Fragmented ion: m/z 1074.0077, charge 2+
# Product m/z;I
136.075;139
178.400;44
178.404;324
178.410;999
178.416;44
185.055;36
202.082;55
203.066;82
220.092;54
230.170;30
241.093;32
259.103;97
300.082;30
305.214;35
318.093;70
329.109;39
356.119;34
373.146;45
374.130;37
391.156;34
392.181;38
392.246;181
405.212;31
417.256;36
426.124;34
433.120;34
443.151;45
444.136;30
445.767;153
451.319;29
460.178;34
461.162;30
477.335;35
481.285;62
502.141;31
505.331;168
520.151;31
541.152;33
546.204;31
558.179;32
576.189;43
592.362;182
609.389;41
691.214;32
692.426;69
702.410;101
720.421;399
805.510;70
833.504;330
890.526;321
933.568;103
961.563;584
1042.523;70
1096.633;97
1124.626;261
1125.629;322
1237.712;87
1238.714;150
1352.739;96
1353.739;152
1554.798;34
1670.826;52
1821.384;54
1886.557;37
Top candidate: (+304.21)-SLSQLGAYLDSDDSNGSN
Probability correct: 99%
Alternative assignments: n/a
Calculated mass: 2145.9987 Da | Precursor mass error: +1.0 ppm | Bond coverage: 13 of 17 | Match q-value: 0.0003 | Source protein: Splicing factor YJU2 (YJU2, Q9BW85) | Position in protein: 306-323 | Species: Homo sapiens | Observed mass: 2146.001 Da | Residues whose order the peaks leave open: S11-D12, D13-S14, N15-G16, S17-N18
Assignments:
* 961.563 = b7
* 720.421 = b4
* 833.504 = b5
* 1125.629 = b8+i
* 890.526 = b6
* 1124.626 = b8
* 592.362 = b3
* 392.246 = b1
* 505.331 = b2
* 1353.739 = b10+i
* 136.075 = imm(Y)
* 933.568 = a7
* 702.410 = b4-H2O
* 1096.633 = a8
* 259.103 = y3-H2O
* 1352.739 = b10
* 1237.712 = b9
* 203.066 = y2-NH3
* 318.093 = int. DSD
* 805.510 = a5
* 692.426 = a4
* 202.082 = y2-H2O
* 220.092 = y2
* 373.146 = y4-H2O
* 576.189 = y6-NH3
* 392.181 = int. YLD
* 374.130 = y4-NH3
* 477.335 = a2
* 305.214 = tag ion
* 391.156 = y4
* 1554.798 = b12
* 460.178 = y5-H2O
* 433.120 = int. DSDD
* 691.214 = y7-NH3
* 405.212 = int. LGAY
* 300.082 = int. DSD-H2O
* 461.162 = y5-NH3

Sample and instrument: Source species: Homo sapiens. The sample: strain: HCT116; material: cell lysate; extract: soluble fraction after 48-58 °C heat gradient; multiplexed treatments: water control, O-acetyl-ADP-ribose, ADP-ribose, nicotinamide, NAD, AMP (1 mM each). Peptides were generated by digestion with trypsin. Spectra from Orbitrap Fusion Lumos, fragmentation method HCD.